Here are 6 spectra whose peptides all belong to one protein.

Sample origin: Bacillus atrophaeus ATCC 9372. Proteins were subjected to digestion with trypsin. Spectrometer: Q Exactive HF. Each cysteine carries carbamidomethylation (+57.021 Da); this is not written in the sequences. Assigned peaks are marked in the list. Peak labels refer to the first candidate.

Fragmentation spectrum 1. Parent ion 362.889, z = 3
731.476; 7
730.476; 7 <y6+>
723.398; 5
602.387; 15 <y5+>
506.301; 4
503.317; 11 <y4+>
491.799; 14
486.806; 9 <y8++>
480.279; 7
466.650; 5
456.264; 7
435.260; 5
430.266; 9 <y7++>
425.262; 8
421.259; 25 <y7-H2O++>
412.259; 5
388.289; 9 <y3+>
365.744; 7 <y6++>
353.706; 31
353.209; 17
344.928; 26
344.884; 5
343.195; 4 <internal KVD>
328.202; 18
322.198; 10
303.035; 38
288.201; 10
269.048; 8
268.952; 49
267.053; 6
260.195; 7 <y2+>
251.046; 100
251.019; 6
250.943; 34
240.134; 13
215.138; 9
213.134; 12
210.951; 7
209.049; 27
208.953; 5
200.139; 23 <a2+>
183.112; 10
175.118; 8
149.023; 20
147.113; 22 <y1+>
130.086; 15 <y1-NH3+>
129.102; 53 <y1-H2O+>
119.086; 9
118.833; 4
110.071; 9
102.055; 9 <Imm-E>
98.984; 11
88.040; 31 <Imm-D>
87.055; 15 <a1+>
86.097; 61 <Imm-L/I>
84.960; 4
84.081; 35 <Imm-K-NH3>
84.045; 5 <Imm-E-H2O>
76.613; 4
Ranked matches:
1. NLEKVDKLK (0.99)

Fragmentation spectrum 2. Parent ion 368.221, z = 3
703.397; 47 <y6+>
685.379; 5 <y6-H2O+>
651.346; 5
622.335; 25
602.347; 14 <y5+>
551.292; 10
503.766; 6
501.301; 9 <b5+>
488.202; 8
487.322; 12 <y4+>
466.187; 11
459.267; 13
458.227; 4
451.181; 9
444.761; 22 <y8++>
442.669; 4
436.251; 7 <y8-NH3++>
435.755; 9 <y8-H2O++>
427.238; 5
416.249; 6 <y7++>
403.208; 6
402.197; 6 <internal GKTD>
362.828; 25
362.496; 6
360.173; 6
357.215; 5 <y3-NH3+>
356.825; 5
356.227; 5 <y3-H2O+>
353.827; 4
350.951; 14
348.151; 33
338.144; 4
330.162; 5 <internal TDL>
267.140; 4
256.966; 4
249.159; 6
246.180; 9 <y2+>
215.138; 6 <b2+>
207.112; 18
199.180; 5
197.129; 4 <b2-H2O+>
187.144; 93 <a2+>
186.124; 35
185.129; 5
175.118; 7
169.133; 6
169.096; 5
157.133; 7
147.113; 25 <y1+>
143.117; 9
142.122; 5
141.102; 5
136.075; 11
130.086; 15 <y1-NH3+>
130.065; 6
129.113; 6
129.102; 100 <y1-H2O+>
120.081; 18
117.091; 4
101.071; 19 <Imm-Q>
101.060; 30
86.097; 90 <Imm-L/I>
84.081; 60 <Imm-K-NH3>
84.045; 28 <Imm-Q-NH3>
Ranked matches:
1. TLGKTDLQVK (0.99)

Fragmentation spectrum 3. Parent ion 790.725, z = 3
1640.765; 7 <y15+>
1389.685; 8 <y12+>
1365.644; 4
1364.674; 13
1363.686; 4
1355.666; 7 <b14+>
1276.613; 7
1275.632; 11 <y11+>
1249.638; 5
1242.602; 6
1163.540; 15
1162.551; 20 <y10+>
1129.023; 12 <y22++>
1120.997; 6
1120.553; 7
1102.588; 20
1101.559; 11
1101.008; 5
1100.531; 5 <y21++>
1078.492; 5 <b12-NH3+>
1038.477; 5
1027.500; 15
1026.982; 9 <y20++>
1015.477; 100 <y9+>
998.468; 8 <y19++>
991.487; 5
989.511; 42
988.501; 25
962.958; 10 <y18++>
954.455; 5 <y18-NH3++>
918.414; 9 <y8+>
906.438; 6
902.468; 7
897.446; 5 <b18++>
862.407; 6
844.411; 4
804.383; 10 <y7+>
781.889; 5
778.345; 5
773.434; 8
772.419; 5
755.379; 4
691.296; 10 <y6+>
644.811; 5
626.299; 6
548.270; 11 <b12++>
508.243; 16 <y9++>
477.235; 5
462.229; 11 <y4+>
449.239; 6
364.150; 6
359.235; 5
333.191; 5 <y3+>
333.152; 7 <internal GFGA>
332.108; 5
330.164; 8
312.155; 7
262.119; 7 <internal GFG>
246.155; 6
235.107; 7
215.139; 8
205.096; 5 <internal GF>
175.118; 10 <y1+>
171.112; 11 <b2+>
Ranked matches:
1. IGFGANAVGGHNLFPNLNDETGR (0.99)

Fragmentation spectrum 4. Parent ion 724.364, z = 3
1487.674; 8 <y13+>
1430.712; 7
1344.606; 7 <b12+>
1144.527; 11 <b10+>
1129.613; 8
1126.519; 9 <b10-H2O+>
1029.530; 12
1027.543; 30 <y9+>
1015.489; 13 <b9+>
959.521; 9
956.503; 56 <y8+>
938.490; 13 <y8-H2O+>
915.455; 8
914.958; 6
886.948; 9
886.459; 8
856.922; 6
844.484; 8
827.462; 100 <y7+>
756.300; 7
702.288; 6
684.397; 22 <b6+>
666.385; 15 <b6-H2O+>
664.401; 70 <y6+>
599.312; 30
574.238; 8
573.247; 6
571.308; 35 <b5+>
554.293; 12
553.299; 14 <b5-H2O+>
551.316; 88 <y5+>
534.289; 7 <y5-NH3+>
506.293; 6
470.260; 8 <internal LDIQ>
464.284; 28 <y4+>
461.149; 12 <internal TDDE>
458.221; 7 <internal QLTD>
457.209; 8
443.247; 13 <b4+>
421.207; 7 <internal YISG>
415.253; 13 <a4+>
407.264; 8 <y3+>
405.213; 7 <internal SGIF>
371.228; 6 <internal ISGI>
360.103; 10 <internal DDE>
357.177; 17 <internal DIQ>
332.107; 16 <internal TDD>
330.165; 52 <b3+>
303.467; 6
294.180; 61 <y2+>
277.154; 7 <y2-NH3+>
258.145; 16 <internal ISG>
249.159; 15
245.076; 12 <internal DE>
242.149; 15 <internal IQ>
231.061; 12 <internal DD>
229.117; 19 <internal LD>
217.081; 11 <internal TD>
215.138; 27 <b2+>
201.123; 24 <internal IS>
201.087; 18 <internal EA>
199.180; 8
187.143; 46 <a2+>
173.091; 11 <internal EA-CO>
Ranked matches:
1. TLDIQLTDDEAEYISGIFK (0.99)

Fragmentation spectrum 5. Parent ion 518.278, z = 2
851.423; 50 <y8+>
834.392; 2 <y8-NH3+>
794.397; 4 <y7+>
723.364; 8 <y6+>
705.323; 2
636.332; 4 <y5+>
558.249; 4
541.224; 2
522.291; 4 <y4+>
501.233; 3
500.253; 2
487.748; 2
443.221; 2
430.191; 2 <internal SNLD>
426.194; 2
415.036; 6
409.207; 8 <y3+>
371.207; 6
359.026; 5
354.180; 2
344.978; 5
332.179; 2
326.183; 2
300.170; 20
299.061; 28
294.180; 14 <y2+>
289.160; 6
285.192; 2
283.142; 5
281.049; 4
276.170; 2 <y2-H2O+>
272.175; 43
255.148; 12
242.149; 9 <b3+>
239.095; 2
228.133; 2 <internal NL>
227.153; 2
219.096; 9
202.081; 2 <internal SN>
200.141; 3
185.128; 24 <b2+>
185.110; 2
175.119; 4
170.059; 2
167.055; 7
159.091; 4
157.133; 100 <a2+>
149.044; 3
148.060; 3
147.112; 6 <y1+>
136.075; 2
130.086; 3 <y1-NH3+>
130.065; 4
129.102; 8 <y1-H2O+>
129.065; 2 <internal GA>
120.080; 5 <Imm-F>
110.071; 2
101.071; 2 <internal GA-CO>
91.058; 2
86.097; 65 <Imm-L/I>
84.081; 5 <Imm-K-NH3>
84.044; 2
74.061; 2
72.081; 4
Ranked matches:
1. AIGASNLDFK (0.99)

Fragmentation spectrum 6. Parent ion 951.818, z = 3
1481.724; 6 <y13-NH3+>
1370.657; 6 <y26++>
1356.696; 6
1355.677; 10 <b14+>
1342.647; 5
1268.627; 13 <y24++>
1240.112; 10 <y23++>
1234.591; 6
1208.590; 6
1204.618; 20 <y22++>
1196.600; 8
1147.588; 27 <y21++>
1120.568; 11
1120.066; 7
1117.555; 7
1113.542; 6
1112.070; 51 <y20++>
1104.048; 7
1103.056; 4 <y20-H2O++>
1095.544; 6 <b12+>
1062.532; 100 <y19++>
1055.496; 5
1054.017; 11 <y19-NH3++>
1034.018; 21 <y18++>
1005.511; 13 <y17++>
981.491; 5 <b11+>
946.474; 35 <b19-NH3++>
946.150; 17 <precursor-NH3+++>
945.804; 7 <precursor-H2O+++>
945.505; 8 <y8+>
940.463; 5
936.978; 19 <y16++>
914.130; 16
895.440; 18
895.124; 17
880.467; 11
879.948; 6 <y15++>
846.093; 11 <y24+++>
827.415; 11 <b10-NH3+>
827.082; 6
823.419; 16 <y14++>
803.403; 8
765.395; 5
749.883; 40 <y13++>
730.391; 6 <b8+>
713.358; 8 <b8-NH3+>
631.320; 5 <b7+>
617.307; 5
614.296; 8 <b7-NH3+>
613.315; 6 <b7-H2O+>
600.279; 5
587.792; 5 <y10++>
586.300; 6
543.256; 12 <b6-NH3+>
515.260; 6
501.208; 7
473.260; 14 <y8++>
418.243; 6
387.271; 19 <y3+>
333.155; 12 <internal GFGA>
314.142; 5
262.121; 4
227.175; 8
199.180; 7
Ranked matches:
1. IGFGANAVGGHNLFPNLNDETGRDLVR (0.99)

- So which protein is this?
  Ion channel associated enzyme (BATR1942_20010, A0ABM5M4F4).

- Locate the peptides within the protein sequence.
  TLGKTDLQVK (6-15), IGFGANAVGGHNLFPNLNDETGR (17-39), IGFGANAVGGHNLFPNLNDETGRDLVR (17-43), AIGASNLDFK (153-162), NLEKVDKLK (241-249), TLDIQLTDDEAEYISGIFK (292-310).

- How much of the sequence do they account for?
  covered=75; length=310 residues; coverage=24%